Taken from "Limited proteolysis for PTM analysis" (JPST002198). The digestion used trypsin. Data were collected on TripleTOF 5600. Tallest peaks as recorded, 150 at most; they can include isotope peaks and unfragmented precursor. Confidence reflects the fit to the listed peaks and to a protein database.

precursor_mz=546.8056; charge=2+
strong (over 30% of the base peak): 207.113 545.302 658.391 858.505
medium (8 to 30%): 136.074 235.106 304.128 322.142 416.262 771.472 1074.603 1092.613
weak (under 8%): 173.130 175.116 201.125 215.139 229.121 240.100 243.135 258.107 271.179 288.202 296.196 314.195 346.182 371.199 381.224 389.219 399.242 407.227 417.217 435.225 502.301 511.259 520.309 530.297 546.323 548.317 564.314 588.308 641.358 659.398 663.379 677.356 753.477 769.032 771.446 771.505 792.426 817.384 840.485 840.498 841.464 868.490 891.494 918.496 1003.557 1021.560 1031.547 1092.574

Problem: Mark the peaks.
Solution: 136.074 Imm-Y, 173.130 int SL-CO, 175.116 y1, 201.125 int SL, 207.113 a2, 215.139 int LE-CO, 235.106 b2, 240.100 int EQ-H2O, 243.135 int LE, 258.107 int EQ, 271.179 y2-NH3, 288.202 y2, 304.128 b3-H2O, 322.142 b3, 399.242 y3-NH3, 407.227 a4, 416.262 y3, 417.217 b4-H2O, 435.225 b4, 530.297 b5-H2O, 641.358 y5-NH3, 658.391 y5, 659.398 y5 13C, 677.356 b6, 753.477 y6-H2O, 771.472 y6, 840.498 y7-H2O, 841.464 y7-NH3, 858.505 y7, 918.496 b8, 1003.557 y8-H2O, 1021.560 y8, 1092.613 parent

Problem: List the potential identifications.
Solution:
* AYSLLEQLR 99%

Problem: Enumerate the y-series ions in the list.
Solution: y1, y2, y3, y5, y6, y7 and y8.

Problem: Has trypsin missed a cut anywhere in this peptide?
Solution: No missed cleavages.

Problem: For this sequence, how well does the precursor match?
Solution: theoretical_mz=546.8060; error=-0.8 ppm.